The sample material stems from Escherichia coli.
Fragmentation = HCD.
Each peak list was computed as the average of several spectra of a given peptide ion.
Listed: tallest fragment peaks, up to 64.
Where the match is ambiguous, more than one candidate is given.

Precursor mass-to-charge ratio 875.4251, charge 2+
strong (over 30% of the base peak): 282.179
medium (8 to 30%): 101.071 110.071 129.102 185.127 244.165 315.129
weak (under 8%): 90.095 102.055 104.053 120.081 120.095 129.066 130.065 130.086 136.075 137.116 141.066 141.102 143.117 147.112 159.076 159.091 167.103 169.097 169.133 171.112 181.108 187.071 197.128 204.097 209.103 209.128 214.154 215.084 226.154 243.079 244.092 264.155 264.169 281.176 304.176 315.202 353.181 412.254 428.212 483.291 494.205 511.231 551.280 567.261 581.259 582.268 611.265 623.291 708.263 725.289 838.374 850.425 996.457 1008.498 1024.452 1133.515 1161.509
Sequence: ADQIQWSAGIEPGDPR[+10.0083], confident
Modifications: a heavy SILAC label on R16; Chemical formula: C69[13C]6H114N18[15N]4O26; Calculated mass: 1748.8357 Da; Matched intensity: 50%; Backbone bonds with an ion: 8 of 15; Residues the ladder does not order: A1-D2, Q5-W6, S7-A8, G9-E11, P12-D14
Interpreted peaks:
101.071,imm Q
102.055,imm E
129.066,int. AG
143.117,int. GI-CO
159.076,a2
159.091,imm W
171.112,int. GI
185.127,y1
187.071,b2
244.092,int. DQ
264.169,y2-H2O
282.179,y2
315.129,b3
428.212,b4
551.280,y5
850.425,y8
1008.498,y10